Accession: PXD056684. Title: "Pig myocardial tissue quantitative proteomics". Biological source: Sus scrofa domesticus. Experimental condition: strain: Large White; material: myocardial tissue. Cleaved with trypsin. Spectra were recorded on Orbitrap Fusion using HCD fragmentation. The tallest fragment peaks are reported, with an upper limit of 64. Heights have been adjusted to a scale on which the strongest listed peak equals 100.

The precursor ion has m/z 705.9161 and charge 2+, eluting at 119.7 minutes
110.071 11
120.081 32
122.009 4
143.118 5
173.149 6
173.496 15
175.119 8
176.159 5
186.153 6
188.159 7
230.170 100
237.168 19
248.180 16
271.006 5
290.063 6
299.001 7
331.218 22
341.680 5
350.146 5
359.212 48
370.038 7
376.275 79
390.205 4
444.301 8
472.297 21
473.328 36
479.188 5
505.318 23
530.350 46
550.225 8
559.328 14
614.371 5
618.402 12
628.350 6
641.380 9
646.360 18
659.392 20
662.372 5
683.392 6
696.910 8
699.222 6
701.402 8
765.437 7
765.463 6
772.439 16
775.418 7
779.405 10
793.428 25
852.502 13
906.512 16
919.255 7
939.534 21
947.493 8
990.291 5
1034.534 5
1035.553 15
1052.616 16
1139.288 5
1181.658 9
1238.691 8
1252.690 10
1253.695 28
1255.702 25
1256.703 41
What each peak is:
  120.08 imm(F)
  230.17 intact tag
  331.22 a1
  359.21 b1
  376.28 y1
  390.21 internal-FIE
  444.30 a2
  472.30 b2
  505.32 y2
  559.33 b3
  618.40 y3
  628.35 b4-H2O
  646.36 b4
  696.91 parent-H2O^2
  765.44 a5
  765.46 y4
  775.42 b5-H2O
  793.43 b5
  852.50 y5
  906.51 b6
  939.53 y6
  1035.55 b7
  1052.62 y7
Possible peptides:
#1 [TMT6plex]-ELSSFIEK[TMT6plex] (99%)
Modifications: a TMT 6/10/11-plex tag on the N-terminus and a TMT 6/10/11-plex tag on K8
Formula: C59[13C]8H109N11[15N]2O19
Error: +0.3 ppm
Backbone bonds with an ion: 7 of 7
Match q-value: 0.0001
Precursor neutral mass: 1409.818 Da
Probably mixed in: [TMT6plex]-AELASAPVLSPAPPPESPR, charge 3, m/z 705.73; its peaks: y1 175.12, b4 614.37, b5 701.40, b6 772.44, y7 779.41, y9 947.49